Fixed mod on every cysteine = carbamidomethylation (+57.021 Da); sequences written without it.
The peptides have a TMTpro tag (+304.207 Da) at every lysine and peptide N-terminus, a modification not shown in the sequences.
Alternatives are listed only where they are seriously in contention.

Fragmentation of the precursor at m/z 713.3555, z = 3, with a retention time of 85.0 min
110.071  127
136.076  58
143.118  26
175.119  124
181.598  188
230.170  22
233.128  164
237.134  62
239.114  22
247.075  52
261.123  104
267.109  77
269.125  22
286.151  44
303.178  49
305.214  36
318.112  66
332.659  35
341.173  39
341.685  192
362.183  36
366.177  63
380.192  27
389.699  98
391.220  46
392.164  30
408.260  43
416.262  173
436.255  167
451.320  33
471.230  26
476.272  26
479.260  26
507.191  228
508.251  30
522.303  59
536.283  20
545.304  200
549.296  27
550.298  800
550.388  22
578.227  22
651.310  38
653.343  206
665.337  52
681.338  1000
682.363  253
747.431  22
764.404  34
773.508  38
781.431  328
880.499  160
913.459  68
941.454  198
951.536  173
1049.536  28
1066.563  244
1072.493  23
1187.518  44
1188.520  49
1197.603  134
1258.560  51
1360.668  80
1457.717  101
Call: MNMPYMDAVVHEIQR
Probability: 99%
Other possibilities: none close
Molecular formula: C86[13C]7H149N23[15N]2O26S3
Calculated mass: 2137.0443 Da
Precursor error: +0.2 ppm
Bonds covered: 14 of 14
From protein: Cytochrome P450 2E1 (Cyp2e1, Q05421)
Position in protein: 345-359
Protein's organism: Mus musculus
Measured neutral mass: 2137.045 Da
Order taken from the database: none
Explained peaks: Imm-H 110.071 | Imm-Y 136.076 | y1+ 175.119 | int. PY-CO 233.128 | int. VH 237.134 | int. HE-CO 239.114 | int. MD 247.075 | int. PY 261.123 | int. HE 267.109 | y2-NH3+ 286.151 | y2+ 303.178 | whole tag 305.214 | int. MDA 318.112 | y5++ 341.685 | int. HEI-H2O 362.183 | int. VHE 366.177 | int. HEI 380.192 | y6++ 391.220 | int. MPY 392.164 | a1+ 408.260 | y3+ 416.262 | b1+ 436.255 | y8++ 476.272 | int. VHEI 479.260 | int. PYMD 507.191 | int. HEIQ 508.251 | a2+ 522.303 | y4+ 545.304 | b2+ 550.298 | int. PYMDA 578.227 | a3+ 653.343 | y5-NH3+ 665.337 | b3+ 681.338 | y5+ 682.363 | y6-NH3+ 764.404 | y6+ 781.431 | y7+ 880.499 | a5+ 913.459 | b5+ 941.454 | y8+ 951.536 | y9-NH3+ 1049.536 | y9+ 1066.563 | b6+ 1072.493 | b7+ 1187.518 | b7+ isotope 1188.520 | y10+ 1197.603 | b8+ 1258.560 | y11+ 1360.668 | y12+ 1457.717

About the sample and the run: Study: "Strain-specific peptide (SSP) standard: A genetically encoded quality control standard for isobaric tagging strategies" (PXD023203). Source organism: Mus musculus. Experimental condition: material: liver; mixed channels: liver from 8 mouse strains (129S1/SvImJ, A/J, C57BL/6J, CAST/EiJ, NOD/ShiLtJ, NZO/HlLtJ, PWK/PhJ, WSB/EiJ). The digest was prepared with trypsin. Mass spectrometer: Orbitrap Eclipse. Fragmentation method: HCD.